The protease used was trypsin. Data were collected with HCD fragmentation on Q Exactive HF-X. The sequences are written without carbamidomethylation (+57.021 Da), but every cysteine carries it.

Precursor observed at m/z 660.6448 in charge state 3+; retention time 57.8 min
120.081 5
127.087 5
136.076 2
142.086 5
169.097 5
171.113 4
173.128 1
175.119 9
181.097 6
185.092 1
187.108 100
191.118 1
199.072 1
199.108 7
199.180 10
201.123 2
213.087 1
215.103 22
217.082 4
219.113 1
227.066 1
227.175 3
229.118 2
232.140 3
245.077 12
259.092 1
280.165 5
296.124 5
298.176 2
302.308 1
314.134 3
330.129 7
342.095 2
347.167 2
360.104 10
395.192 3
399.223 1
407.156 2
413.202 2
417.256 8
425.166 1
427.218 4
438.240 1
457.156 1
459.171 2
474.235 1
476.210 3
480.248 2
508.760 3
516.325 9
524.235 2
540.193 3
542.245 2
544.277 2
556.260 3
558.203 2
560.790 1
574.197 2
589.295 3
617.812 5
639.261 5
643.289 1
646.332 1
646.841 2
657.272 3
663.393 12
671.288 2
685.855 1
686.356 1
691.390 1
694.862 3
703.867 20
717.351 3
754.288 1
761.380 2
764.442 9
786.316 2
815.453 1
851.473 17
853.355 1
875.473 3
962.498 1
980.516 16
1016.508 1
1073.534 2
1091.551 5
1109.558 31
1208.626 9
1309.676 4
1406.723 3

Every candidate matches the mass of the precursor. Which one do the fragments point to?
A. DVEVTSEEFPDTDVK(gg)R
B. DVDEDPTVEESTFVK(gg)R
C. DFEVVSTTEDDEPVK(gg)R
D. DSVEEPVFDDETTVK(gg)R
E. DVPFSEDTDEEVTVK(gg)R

Answer: B, DVDEDPTVEESTFVK(gg)R. Matched b and y fragment ions: 5 for A, 17 for B, 3 for C, 5 for D and 4 for E.

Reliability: 0.99
Marked peaks: 175.119: y1, 417.256: y2, 516.325: y3, 663.393: y4, 764.442: y5, 851.473: y6, 980.516: y7, 1109.558: y8, 1208.626: y9, 1309.676: y10, 1406.723: y11, 703.867: y11(2+), 761.380: y12(2+), 215.103: b2, 330.129: b3, 459.171: b4, 574.197: b5, 962.498: y7-18, 1091.551: y8-18, 646.332: y10-18(2+), 694.862: y11-18(2+), 754.288: b7-18, 853.355: b8-18, 187.108: a2, 171.113: int(PT-28), 173.128: int(TV-28), 181.097: int(PT-18), 185.092: int(DP-28), 199.072: int(ES-18), 199.108: int(PT), 201.123: int(TV), 213.087: int(DP), 217.082: int(ES), 227.066: int(DE-18), 229.118: int(VE), 245.077: int(DE), 259.092: int(EE), 280.165: int(PTV-18), 296.124: int(DPT-18), 298.176: int(PTV), 314.134: int(DPT), 342.095: int(DED-18), 360.104: int(DED), 413.202: int(DPTV), 427.218: int(PTVE), 457.156: int(DEDP), 556.260: int(PTVEE), 643.289: int(PTVEES), 120.081: imm(F)